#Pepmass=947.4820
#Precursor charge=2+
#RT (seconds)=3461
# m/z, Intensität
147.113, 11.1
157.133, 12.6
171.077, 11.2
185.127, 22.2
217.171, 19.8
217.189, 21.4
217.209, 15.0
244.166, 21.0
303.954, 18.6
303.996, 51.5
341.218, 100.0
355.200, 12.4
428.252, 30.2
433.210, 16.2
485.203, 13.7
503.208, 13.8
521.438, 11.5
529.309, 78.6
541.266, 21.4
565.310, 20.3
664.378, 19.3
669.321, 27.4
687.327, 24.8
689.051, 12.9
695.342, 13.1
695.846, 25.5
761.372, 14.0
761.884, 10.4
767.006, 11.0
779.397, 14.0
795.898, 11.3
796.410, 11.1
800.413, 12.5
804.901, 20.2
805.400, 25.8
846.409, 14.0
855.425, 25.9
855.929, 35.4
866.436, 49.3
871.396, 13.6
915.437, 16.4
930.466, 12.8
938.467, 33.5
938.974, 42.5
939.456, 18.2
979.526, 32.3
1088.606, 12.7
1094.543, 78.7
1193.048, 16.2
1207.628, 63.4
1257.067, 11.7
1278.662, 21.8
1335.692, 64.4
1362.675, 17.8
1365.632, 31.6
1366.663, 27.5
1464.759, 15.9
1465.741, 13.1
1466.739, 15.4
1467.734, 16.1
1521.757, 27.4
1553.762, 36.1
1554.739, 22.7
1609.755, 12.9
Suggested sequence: ALTSGEGALDLSDVHSPPK [high]
Chemical formula: C81H132N22O30; Monoisotopic mass: 1892.9480 Da; Mass error: +0.8 ppm; Intensity explained: 64%; Measured neutral mass: 1892.949 Da; Order not shown by the fragments: A1-L2
Fragment ions:
y1: 147.11
y2: 244.17
y3: 341.22
y4: 428.25
y5: 565.31
y6: 664.38
y7: 779.40
y8: 866.44
y9: 979.53
y10: 1094.54
y11: 1207.63
y12: 1278.66
y13: 1335.69
y14: 1464.76
y15: 1521.76
y15++: 761.37
y16++: 804.90
y17++: 855.43
b2: 185.13
b8: 687.33
b9: 800.41
b10: 915.44
b15: 1466.74
b16: 1553.76
y16-H2O++: 795.90
y17-H2O++: 846.41
b4-H2O: 355.20
b6-H2O: 541.27
b8-H2O: 669.32
a2: 157.13
parent-H2O++: 938.47
parent-NH3++: 938.97
y16++ iso1: 805.40
y17++ iso1: 855.93
b15 iso1: 1467.73

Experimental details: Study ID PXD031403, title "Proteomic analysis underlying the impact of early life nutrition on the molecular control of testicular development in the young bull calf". The origin of the sample is Bos taurus. The sample: material: testes parenchyma. Proteins were digested with trypsin. Note that the data were acquired on Q Exactive with HCD fragmentation.